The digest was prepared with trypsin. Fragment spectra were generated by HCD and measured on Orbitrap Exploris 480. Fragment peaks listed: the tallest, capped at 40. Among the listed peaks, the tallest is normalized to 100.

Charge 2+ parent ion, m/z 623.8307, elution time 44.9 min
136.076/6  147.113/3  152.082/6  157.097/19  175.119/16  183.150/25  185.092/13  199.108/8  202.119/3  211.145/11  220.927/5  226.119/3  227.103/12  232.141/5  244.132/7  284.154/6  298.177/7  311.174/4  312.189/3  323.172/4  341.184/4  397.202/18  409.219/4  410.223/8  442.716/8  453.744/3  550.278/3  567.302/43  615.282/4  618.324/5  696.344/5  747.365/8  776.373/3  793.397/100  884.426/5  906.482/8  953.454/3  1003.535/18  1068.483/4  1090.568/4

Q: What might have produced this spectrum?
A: GVSPLPEPGTHR, 99%

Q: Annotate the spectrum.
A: b2 = 157.097 | y1 = 175.119 | int(PL-CO) = 183.150 | int(SP) = 185.092 | int(PE-CO) = 199.108 | int(PL) = 211.145 | b3-H2O = 226.119 | int(PE) = 227.103 | b3 = 244.132 | int(SPL) = 298.177 | b4-H2O = 323.172 | b4 = 341.184 | y7²⁺ = 397.202 | y8²⁺ = 453.744 | y5-NH3 = 550.278 | y5 = 567.302 | y6 = 696.344 | y7-NH3 = 776.373 | y7 = 793.397 | y8 = 906.482 | y9 = 1003.535 | y10 = 1090.568

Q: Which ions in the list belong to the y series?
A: y1, y5, y6, y7, y8, y9 and y10.

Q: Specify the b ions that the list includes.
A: b2, b3 and b4.

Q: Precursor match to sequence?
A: The calculated m/z comes out at 623.8306, for an error of +0.2 ppm.

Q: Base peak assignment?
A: The annotation at m/z 793.397 is y7, which stands for the last 7 residues (PEPGTHR), charge 1+.